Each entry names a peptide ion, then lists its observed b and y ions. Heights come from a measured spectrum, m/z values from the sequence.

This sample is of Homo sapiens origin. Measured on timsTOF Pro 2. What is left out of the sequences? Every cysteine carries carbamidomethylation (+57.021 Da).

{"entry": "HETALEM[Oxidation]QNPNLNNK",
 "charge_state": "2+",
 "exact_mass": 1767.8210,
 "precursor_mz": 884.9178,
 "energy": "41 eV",
 "mass": [488.283, 681.320, 813.421, 828.356, 941.480, 956.414, 1070.457, 1088.515],
 "int": [100, 63, 97, 100, 98, 74, 93, 77],
 "annotation": ["y4", "b6", "y7", "b7", "y8", "b8", "b9", "y9"]}

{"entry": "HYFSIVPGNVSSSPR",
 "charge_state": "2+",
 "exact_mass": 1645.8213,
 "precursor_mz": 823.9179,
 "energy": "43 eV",
 "mass": [301.130, 448.198, 648.314, 747.382, 900.453, 901.457, 999.522, 1112.606, 1114.568, 1346.706],
 "int": [63, 57, 66, 100, 43, 59, 40, 94, 65, 59],
 "annotation": ["b2", "b3", "b5", "b6", "y9", "b8", "y10", "y11", "b10", "y13"]}

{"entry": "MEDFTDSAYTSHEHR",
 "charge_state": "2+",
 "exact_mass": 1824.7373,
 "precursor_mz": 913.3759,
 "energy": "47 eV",
 "mass": [261.090, 376.117, 441.220, 523.186, 578.279, 624.233, 665.311, 739.260, 766.359, 826.292, 897.329, 929.422, 1000.460, 1087.492, 1161.440, 1202.518, 1303.566],
 "int": [55, 42, 100, 65, 76, 50, 31, 36, 69, 33, 29, 44, 34, 78, 46, 53, 75],
 "annotation": ["b2", "b3", "y3", "b4", "y4", "b5", "y5", "b6", "y6", "b7", "b8", "y7", "y8", "y9", "b10", "y10", "y11"]}